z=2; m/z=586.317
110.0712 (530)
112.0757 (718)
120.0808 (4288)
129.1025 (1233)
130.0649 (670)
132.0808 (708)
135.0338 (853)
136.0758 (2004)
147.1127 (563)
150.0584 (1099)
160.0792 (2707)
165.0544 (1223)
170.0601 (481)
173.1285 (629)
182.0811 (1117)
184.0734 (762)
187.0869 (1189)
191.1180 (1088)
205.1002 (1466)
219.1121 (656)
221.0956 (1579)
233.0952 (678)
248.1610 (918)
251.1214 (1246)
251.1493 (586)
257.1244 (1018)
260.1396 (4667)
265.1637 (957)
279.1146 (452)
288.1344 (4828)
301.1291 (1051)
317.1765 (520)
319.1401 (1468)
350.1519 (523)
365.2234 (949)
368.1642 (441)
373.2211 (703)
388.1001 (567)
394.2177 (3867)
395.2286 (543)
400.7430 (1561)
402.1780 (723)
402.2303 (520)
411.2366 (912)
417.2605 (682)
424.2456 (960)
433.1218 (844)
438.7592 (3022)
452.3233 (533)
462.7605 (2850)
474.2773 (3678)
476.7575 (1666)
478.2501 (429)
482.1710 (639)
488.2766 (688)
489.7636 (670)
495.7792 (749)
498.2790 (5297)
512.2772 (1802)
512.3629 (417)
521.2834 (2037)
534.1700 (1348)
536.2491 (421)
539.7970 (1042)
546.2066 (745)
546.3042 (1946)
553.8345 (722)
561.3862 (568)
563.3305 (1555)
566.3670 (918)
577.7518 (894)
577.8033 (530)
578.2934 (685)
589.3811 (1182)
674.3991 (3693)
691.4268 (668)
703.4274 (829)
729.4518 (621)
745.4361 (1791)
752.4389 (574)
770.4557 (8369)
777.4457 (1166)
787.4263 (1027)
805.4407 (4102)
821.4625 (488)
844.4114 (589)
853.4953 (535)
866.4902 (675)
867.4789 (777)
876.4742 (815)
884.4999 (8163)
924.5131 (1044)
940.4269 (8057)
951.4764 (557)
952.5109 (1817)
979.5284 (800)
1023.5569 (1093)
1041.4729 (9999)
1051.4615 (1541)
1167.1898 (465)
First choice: TWNPLKLHY (probable, 95%)
Modifications: none
Calculated monoisotopic mass: 1170.6186 Da
Explained intensity: 24%
From protein: Golgi phosphoprotein 3 (GOLPH3, Q9H4A6)
Species: Homo sapiens
Explained peaks: imm H at 110.0712 | imm Y at 136.0758 | y1 at 182.0811 | a2 at 260.1396 | b2 at 288.1344 | y2-H2O at 301.1291 | y2 at 319.1401 | b3 at 402.1780 | internal PLKL at 452.3233 | b8++ at 495.7792 | parent-NH3++ at 577.8033 | internal PLKLH at 589.3811 | y6 at 770.4557 | b7 at 853.4953 | y7-NH3 at 867.4789 | y7 at 884.4999
Likely also present: RIFEKMFAM/2 at m/z 586.80, with y1 at 150.0584 | y2 at 221.0956 | y3 at 368.1642 | b3 at 417.2605 | b4 at 546.3042 | b5 at 674.3991 | b6 at 805.4407 | b7 at 952.5109

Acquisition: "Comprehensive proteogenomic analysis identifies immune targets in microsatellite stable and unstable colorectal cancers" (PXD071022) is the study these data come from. The sample was prepared from Homo sapiens. Conditions of this sample: material: primary tumor tissue (colon); clinical group: colorectal adenocarcinoma; extract: HLA class I peptides (W6/32 immunoprecipitation). Was there a digestion step? No, the peptides were measured without protease treatment. The instrument used was Orbitrap Ascend.